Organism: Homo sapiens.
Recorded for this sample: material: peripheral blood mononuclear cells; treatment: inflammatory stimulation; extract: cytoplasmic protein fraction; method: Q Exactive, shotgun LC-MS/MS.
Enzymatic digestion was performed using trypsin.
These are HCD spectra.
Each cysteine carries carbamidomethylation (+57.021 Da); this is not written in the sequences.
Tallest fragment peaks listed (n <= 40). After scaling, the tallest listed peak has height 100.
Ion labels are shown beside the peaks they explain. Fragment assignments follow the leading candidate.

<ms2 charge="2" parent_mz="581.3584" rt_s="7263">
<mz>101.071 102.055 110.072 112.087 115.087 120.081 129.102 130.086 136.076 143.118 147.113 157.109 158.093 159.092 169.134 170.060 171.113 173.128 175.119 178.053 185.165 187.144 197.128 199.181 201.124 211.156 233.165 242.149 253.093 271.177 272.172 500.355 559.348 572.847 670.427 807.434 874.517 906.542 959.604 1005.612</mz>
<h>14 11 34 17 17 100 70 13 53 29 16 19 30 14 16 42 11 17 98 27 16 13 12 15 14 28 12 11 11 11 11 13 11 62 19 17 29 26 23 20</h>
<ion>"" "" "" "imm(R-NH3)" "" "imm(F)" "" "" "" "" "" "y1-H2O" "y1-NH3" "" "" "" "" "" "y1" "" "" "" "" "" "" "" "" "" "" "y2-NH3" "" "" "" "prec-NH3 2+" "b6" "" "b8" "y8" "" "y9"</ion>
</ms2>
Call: RVTLSLFGLR - 0.99
Modifications: none | Calculated monoisotopic mass: 1160.7030 Da | Error: -0.6 ppm | Share of listed intensity explained: 42% | Bonds covered: 5 of 9 | From protein: GEM-interacting protein (GMIP, Q9P107) | Protein's organism: Homo sapiens | Stretches of unproven order: T3-L6, F7-G8